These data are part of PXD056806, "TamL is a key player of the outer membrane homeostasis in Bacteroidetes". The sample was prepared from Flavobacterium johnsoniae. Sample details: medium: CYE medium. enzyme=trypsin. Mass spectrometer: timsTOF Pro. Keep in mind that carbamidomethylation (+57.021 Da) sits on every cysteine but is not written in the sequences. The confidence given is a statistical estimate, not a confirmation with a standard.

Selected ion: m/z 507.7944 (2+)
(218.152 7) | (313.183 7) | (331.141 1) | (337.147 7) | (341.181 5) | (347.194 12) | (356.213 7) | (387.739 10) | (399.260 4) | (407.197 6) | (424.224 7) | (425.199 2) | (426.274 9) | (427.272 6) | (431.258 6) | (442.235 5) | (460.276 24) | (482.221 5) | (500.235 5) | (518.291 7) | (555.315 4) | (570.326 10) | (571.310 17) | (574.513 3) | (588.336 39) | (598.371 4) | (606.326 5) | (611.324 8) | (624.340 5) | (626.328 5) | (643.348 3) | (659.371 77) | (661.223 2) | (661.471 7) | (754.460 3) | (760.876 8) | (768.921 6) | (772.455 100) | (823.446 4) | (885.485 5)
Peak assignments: 218.152 is y2, 347.194 is y3, 356.213 is b3, 426.274 is int LLAQ, 460.276 is y4, 555.315 is b5, 570.326 is y5-H2O, 571.310 is y5-NH3, 588.336 is y5, 659.371 is y6, 772.455 is y7
ID: ELLAQLEAK, secure
Modified residues: none
Chemical formula: C45H79N11O15
Theoretical neutral mass: 1013.5757 Da
Precursor mass error: -1.4 ppm
Matched intensity: 67%
Bond coverage: 6 of 8
Protein match: Chemotaxis protein MotB (SAMN05444388_10823, A0A1M6PAU9)
Position in protein: 115-123
Observed mass: 1013.574 Da
Stretches of unproven order: E1-L2, A8-K9